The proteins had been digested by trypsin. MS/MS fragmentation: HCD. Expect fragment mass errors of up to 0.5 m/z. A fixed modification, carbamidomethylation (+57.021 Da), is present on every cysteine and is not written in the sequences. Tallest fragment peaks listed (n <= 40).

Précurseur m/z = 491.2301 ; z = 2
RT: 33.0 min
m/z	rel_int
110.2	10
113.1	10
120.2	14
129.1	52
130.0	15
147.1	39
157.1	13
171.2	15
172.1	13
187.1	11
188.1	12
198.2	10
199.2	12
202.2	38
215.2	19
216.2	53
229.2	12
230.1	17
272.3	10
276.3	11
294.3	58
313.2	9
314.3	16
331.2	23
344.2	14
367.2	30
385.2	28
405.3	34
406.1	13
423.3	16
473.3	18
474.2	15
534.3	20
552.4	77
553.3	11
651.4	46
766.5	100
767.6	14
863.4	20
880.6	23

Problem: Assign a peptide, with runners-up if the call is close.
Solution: TNDVEEFK
Confidence in the match: 0.99

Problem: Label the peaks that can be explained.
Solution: immonium F 120.2, y1-H2O 129.1, y1 147.1, a2 188.1, b2-H2O 198.2, b2-NH3 199.2, b2 216.2, y2-H2O 276.3, y2 294.3, b3-H2O 313.2, b3-NH3 314.3, b3 331.2, y3-H2O 405.3, y3-H2O iso1 406.1, y3 423.3, y4 552.4, y4 iso1 553.3, y5 651.4, y6 766.5, y6 iso1 767.6, y7 880.6

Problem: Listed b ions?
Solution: b2 and b3.

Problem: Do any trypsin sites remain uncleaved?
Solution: None.

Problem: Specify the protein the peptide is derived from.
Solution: Elongation factor Ts (tsf, Q9RU80), residues 101 to 108.

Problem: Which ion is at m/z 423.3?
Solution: mz=423.3; ion=y3; description=the last 3 residues (EFK), charge 1+